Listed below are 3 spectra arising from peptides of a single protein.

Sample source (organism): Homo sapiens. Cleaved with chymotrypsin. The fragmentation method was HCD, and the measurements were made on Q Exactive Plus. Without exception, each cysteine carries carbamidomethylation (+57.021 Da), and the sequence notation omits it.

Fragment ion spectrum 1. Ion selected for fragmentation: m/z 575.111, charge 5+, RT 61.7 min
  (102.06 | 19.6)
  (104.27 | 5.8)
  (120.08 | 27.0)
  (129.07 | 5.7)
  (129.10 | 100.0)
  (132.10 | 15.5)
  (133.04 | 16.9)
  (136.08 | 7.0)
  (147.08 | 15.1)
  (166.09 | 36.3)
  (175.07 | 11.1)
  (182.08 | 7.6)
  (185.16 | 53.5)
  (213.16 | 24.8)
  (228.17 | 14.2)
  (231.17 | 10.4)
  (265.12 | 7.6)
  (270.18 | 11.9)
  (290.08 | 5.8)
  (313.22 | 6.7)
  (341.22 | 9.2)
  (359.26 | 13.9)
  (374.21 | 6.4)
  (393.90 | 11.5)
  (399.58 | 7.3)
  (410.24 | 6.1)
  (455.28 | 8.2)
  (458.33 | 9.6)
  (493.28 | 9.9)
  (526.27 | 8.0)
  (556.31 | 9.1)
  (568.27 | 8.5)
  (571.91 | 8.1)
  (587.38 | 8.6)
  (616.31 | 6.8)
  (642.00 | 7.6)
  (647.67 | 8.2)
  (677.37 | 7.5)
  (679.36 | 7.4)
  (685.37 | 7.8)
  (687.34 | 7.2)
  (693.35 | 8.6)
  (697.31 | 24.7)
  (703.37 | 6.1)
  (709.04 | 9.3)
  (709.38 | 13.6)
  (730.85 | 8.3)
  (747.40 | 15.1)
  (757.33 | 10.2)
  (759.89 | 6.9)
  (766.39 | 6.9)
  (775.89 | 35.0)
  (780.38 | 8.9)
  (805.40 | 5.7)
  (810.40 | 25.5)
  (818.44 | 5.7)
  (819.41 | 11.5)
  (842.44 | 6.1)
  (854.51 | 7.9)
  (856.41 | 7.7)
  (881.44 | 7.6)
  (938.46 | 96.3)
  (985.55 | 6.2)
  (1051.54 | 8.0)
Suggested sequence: KANLEKNKQGLETDNKELACEVKVL [99%]
Fragment ions: 102.06 = Imm-E, 132.10 = y1, 133.04 = Imm-C(cam), 231.17 = y2, 359.26 = y3, 374.21 = y6^2, 410.24 = b4-17, 458.33 = y4, 556.31 = b5, 587.38 = y5, 647.67 = b17^3, 677.37 = b12^2, 685.37 = b18^3, 709.04 = b19^3, 709.38 = y12^2, 747.40 = y6, 759.89 = y13^2, 805.40 = b21^3, 818.44 = y7, 842.44 = b15^2
Likely co-fragmented peptide: VLGALEETRY/2 at m/z 575.81, with 182.08 = y1, 213.16 = b2, 270.18 = b3, 341.22 = b4, 697.31 = y5, 810.40 = y6, 881.44 = y7, 938.46 = y8, 1051.54 = y9

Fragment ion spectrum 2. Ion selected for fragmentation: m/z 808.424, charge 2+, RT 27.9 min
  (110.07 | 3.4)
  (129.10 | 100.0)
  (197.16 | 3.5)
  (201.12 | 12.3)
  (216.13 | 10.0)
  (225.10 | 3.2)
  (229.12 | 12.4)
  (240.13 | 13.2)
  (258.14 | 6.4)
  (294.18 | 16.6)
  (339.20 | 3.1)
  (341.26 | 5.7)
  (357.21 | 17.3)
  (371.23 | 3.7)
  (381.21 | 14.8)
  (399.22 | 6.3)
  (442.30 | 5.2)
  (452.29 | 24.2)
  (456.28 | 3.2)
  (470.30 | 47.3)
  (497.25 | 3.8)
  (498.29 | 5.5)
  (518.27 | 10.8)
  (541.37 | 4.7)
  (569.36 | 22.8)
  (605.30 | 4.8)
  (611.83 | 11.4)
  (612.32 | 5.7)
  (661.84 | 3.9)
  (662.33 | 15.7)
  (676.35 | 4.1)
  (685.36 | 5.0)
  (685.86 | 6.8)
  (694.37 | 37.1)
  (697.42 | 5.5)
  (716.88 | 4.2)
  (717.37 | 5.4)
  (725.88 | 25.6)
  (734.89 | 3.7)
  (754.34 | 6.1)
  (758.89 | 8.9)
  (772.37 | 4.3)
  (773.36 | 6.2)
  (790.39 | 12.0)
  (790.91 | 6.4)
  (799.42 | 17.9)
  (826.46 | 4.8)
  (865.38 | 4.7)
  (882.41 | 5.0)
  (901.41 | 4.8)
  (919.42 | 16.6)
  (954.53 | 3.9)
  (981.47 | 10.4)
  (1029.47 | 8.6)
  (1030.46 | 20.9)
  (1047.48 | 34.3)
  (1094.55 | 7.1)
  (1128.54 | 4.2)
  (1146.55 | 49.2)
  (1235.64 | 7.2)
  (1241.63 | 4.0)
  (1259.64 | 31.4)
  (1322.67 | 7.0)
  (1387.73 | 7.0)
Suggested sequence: VEKLVQEQGSHSKF [99%]
Fragment ions: 110.07 = Imm-H, 201.12 = a2, 216.13 = int(SK), 225.10 = int(SH), 229.12 = b2, 240.13 = int(EK-18), 258.14 = int(EK), 294.18 = y2, 339.20 = b3-18, 341.26 = int(KLV), 357.21 = b3, 371.23 = int(EKL), 381.21 = y3, 442.30 = a4, 452.29 = b4-18, 470.30 = b4, 518.27 = y4, 541.37 = a5, 569.36 = b5, 605.30 = y5, 661.84 = b12^2, 662.33 = y6, 685.36 = y12-18^2, 685.86 = y12-17^2, 694.37 = y12^2, 697.42 = b6, 716.88 = b13-18^2, 717.37 = b13-17^2, 725.88 = b13^2, 758.89 = y13^2, 772.37 = y7-18, 773.36 = y7-17, 799.42 = parent-18^2, 826.46 = b7, 901.41 = y8-18, 919.42 = y8, 954.53 = b8, 1029.47 = y9-18, 1030.46 = y9-17, 1047.48 = y9, 1128.54 = y10-18, 1146.55 = y10, 1235.64 = b11, 1241.63 = y11-18, 1259.64 = y11, 1322.67 = b12, 1387.73 = y12

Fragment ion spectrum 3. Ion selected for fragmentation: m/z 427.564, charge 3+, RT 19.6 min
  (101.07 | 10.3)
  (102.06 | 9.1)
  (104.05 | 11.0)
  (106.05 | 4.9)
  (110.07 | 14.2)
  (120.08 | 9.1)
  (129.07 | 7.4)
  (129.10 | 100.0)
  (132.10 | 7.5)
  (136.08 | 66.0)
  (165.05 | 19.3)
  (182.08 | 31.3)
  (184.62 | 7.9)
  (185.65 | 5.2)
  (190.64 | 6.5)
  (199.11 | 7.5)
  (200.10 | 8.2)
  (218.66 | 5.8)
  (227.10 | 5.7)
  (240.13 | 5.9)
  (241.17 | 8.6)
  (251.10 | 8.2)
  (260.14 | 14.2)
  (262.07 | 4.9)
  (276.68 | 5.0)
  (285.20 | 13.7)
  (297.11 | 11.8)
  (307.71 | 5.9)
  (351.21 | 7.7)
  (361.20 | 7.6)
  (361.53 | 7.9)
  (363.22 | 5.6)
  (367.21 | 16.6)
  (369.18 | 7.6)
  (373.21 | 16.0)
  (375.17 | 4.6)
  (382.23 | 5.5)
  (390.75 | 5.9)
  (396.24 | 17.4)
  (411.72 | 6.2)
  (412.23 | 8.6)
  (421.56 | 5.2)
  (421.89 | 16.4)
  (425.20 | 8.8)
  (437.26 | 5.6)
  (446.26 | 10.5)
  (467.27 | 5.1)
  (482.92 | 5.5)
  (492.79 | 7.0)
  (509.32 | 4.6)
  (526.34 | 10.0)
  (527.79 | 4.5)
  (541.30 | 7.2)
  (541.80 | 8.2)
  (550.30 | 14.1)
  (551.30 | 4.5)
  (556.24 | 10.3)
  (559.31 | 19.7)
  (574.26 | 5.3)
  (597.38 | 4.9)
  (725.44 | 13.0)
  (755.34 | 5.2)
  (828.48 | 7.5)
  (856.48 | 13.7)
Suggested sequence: RKLQAQMKDY [99%]
Fragment ions: 101.07 = Imm-Q, 104.05 = Imm-M, 136.08 = Imm-Y, 182.08 = y1, 190.64 = b3-18^2, 285.20 = b2, 297.11 = y2, 363.22 = b6^2, 375.17 = int(MKD), 421.56 = parent-18^3, 421.89 = parent-17^3, 425.20 = y3, 492.79 = b8^2, 509.32 = b4-17, 526.34 = b4, 541.30 = b9-18^2, 541.80 = b9-17^2, 550.30 = b9^2, 556.24 = y4, 597.38 = b5, 725.44 = b6, 755.34 = y6, 828.48 = a7, 856.48 = b7

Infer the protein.
Myosin-10 (MYH10, P35580).